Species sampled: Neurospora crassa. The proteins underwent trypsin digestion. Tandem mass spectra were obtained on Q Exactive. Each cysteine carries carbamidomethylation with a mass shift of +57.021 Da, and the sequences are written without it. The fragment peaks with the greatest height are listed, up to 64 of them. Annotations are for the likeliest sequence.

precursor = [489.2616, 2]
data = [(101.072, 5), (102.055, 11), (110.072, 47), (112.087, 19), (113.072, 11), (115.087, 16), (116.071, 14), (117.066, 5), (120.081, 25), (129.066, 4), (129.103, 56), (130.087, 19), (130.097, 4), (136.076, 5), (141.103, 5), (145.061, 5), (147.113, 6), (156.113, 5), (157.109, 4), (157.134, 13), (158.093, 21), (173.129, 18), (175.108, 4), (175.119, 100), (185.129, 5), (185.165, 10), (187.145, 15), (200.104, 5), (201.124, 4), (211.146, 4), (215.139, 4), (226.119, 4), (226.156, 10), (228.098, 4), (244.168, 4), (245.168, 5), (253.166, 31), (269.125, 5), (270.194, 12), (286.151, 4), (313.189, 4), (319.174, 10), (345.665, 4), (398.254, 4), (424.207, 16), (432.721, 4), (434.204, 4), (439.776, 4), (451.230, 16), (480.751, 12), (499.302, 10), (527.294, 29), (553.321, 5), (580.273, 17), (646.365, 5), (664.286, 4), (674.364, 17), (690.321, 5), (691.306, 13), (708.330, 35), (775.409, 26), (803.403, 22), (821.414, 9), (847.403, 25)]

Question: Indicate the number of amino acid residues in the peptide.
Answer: 7 residues.

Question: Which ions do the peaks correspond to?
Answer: 101.07 -> Imm-Q, 102.06 -> Imm-E, 112.09 -> Imm-R-NH3, 120.08 -> Imm-F, 157.11 -> y1-H2O, 158.09 -> y1-NH3, 175.12 -> y1, 253.17 -> b2-NH3, 270.19 -> b2, 286.15 -> y2-H2O, 345.67 -> y5-H2O++, 398.25 -> b3, 424.21 -> y6-NH3++, 432.72 -> y6++, 434.20 -> y3-NH3, 451.23 -> y3, 480.75 -> prec-NH3++, 499.30 -> a4, 527.29 -> b4, 580.27 -> y4, 646.37 -> a5, 674.36 -> b5, 690.32 -> y5-H2O, 691.31 -> y5-NH3, 708.33 -> y5, 775.41 -> a6, 803.40 -> b6, 847.40 -> y6-NH3

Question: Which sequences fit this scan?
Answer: IRQEFER - very high

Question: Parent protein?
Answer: NADH-ubiquinone oxidoreductase 14.8 kDa subunit (nuo14.8, P42114), residues 56 to 62.

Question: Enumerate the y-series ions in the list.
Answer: y1, y3, y4, y5 and y6.

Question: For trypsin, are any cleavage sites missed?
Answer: 1 in total, after R2.

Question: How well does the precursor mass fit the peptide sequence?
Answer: The error is -0.4 ppm relative to the theoretical m/z of 489.2618.